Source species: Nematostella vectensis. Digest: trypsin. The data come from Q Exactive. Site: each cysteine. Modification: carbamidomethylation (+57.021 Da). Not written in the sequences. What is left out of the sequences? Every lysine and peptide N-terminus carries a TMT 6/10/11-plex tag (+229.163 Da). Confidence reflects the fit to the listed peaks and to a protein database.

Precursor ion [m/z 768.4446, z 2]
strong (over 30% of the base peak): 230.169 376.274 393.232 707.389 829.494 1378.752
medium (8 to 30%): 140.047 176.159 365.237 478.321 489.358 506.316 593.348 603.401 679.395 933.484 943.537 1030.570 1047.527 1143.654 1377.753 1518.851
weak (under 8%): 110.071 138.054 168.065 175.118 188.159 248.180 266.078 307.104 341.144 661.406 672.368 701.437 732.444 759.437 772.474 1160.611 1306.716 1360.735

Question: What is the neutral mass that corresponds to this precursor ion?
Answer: Multiplying (m/z − 1.00728) by 2 gives a neutral mass of 1534.875 Da.

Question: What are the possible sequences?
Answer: {"YISNPENLK": 0.99}

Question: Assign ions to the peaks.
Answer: 230.169 tag ion, 341.144 int. NPE, 365.237 a1+, 376.274 y1+, 393.232 b1+, 478.321 a2+, 489.358 y2+, 506.316 b2+, 593.348 b3+, 603.401 y3+, 679.395 a4+, 707.389 b4+, 732.444 y4+, 759.437 p-H2O++, 829.494 y5+, 933.484 b6+, 943.537 y6+, 1030.570 y7+, 1047.527 b7+, 1143.654 y8+, 1160.611 b8+

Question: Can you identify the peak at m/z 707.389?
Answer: The m/z 707.389 peak is b4+, meaning the first 4 residues (YISN), charge 1+.

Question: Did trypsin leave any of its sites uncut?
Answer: None were missed.

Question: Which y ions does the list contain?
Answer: y1, y2, y3, y4, y5, y6, y7 and y8.

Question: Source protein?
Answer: Mo25-like protein (NEMVEDRAFT_v1g185991, A7S5R7), residues 248 to 256.